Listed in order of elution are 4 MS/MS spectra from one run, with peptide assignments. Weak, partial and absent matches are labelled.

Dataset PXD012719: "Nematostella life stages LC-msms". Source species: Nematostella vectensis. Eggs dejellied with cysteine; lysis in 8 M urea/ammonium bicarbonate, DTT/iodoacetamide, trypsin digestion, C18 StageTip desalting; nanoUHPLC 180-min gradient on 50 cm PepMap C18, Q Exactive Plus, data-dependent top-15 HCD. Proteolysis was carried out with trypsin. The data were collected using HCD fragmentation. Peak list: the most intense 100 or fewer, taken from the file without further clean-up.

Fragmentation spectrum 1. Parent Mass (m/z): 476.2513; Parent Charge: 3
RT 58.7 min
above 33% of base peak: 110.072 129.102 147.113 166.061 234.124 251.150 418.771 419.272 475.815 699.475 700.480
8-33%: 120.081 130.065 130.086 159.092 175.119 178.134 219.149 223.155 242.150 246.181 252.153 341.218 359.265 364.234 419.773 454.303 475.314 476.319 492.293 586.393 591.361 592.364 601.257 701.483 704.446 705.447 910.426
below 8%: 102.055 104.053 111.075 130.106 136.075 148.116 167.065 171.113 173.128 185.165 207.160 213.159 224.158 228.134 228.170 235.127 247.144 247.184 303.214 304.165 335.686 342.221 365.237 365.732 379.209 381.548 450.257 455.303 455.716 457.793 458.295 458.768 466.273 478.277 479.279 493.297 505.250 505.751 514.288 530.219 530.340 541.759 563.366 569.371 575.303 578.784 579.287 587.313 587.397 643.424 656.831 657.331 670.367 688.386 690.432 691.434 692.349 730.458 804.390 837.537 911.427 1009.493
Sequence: IGVFVGEDKYGNK via the M+1 peak 85%; alternatively something unlisted 15%
Ion assignments:
147.11	y1+
910.43	y8+
455.72	y8++
1009.49	y9+
505.25	y9++
578.78	y10++
656.83	y12++
171.11	b2+
129.10	y1-H2O+
130.09	y1-NH3+
102.06	imm. E
120.08	imm. F
136.08	imm. Y
130.11	y1-H2O+ isotope
148.12	y1+ isotope
505.75	y9++ isotope
579.29	y10++ isotope
657.33	y12++ isotope
911.43	y8+ isotope

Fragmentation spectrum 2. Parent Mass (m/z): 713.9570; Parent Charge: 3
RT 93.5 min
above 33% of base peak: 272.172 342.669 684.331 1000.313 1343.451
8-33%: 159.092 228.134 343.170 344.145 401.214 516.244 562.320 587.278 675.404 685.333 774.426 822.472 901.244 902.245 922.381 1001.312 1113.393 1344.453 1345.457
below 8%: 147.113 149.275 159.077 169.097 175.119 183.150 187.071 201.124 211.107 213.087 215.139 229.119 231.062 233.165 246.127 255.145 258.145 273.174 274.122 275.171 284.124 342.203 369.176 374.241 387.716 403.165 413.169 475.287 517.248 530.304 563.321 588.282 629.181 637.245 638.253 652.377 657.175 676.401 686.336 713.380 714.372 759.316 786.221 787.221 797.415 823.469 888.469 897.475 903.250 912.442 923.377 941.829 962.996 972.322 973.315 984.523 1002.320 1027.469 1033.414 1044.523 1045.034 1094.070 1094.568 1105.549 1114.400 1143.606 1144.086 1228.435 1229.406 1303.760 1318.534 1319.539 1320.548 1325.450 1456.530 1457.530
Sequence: C[+39.9949]EC[+57.0215]SHEDVLDDLPADEPR 70%; alternatively something unlisted 30%
Ion assignments:
175.12	y1+
272.17	y2+
401.21	y3+
516.24	y4+
587.28	y5+
684.33	y6+
342.67	y6++
797.42	y7+
912.44	y8+
1027.47	y9+
657.18	b5+
786.22	b6+
901.24	b7+
1000.31	b8+
1113.39	b9+
1228.44	b10+
1343.45	b11+
1456.53	b12+
255.15	y2-NH3+
1325.45	b11-H2O+
629.18	a5+
972.32	a8+
159.08	int. AD-CO
169.10	int. PA
187.07	int. AD
201.12	int. LD-CO
229.12	int. LD
231.06	int. DD
284.12	int. PAD
344.15	int. EDV
413.17	int. PADE
273.17	y2+ isotope
343.17	y6++ isotope
517.25	y4+ isotope
588.28	y5+ isotope
685.33	y6+ isotope
686.34	y6+ 2nd isotope
787.22	b6+ isotope
902.25	b7+ isotope
903.25	b7+ 2nd isotope
1001.31	b8+ isotope
1002.32	b8+ 2nd isotope
1114.40	b9+ isotope
1344.45	b11+ isotope
1345.46	b11+ 2nd isotope
1457.53	b12+ isotope

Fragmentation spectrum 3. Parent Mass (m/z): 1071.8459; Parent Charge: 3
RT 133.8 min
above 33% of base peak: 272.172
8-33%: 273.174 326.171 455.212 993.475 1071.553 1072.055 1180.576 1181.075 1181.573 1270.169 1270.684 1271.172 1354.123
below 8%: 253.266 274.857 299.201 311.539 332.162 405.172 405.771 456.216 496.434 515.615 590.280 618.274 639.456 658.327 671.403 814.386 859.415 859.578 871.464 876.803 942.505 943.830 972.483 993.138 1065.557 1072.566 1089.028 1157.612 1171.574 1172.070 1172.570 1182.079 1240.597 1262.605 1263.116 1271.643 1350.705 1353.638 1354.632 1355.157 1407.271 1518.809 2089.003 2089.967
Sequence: AYPIDEYPAQTHQAAAIMHMIMNNLDPR via the M+2 peak 60%; alternatively something unlisted 40%
Ion assignments:
272.17	y2+
859.42	y7+
972.48	y8+
1240.60	y10+
1180.58	y21++
993.14	y26+++
332.16	b3+
1353.64	y11-H2O+
1171.57	y21-H2O++
326.17	int. PID
455.21	int. PIDE
618.27	int. PIDEY
273.17	y2+ isotope
456.22	int. PIDE isotope
993.48	y26+++ isotope
1172.07	y21-H2O++ isotope
1172.57	y21-H2O++ 2nd isotope
1181.08	y21++ isotope
1181.57	y21++ 2nd isotope
1182.08	y21++ 3rd isotope
1354.63	y11-H2O+ isotope

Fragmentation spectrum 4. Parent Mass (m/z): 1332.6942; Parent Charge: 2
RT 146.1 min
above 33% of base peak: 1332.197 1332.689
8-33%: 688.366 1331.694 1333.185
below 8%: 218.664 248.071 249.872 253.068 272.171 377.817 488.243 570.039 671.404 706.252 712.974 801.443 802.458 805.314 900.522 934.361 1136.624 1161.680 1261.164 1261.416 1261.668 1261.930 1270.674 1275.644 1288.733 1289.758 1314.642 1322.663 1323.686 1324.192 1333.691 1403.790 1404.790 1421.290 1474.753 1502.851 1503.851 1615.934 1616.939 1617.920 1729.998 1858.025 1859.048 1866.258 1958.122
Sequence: SC[+57.0215]SQQDVEILVDKLFVISLSEPR via the M+2 peak 99%
Ion assignments:
272.17	y2+
488.24	y4+
688.37	y6+
801.44	y7+
900.52	y8+
1403.79	y12+
1502.85	y13+
1615.93	y14+
248.07	b2+
706.25	b6+
805.31	b7+
934.36	b8+
1322.66	p-H2O++
1331.69	p++
1332.20	p++ isotope
1332.69	p++ 2nd isotope
1333.19	p++ 3rd isotope
1404.79	y12+ isotope
1503.85	y13+ isotope
1616.94	y14+ isotope